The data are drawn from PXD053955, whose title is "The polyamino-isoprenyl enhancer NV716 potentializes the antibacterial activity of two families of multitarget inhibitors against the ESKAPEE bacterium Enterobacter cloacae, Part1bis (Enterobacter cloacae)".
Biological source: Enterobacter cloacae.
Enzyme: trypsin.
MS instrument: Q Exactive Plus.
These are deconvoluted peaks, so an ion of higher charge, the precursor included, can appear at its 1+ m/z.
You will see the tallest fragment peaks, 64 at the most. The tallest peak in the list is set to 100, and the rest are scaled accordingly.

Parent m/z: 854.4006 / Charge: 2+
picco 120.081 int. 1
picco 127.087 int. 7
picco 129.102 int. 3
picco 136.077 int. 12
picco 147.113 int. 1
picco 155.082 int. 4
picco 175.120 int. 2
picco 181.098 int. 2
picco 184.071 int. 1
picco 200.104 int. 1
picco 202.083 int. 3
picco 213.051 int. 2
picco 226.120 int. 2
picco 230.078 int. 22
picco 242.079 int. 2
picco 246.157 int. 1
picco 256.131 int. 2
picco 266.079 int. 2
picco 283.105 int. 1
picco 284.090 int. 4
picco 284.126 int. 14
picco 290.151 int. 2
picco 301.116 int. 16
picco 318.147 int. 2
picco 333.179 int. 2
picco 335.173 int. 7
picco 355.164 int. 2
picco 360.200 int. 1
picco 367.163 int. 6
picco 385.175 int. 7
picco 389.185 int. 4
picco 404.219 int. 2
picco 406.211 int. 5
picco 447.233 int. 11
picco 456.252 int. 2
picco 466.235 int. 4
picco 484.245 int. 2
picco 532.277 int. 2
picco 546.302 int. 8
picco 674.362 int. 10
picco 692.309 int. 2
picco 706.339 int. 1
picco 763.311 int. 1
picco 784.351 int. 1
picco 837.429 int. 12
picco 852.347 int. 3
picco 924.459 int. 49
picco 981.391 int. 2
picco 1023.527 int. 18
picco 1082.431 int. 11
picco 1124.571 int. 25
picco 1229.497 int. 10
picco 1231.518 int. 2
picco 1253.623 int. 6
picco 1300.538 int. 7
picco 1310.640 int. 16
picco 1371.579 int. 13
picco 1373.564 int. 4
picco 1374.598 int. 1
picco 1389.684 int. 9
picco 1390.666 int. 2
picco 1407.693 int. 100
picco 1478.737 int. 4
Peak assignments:
- 175.12: y1
- 246.16: y2
- 360.20: y3
- 447.23: y4
- 546.30: y5
- 674.36: y6
- 837.43: y7
- 924.46: y8
- 1023.53: y9
- 1124.57: y10
- 1253.62: y11
- 1310.64: y12
- 1407.69: y13
- 1478.74: y14
- 230.08: b2
- 301.12: b3
- 784.35: b8
- 1389.68: y13-H2O
- 1390.67: y13-NH3
- 213.05: b2-NH3
- 283.11: b3-H2O
- 284.09: b3-NH3
- 202.08: a2
- 127.09: internal-PG-CO
- 155.08: internal-PG
- 226.12: internal-APG
- 284.13: internal-DAP
- 355.16: internal-APGE
- 385.18: internal-PGET
- 484.25: internal-PGETV
- 136.08: Imm-Y
Sequence: NDAPGETVSYQVSNAR
Reliability: 99%
Explained intensity: 77%; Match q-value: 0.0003; Residues the ladder does not order: N1-D2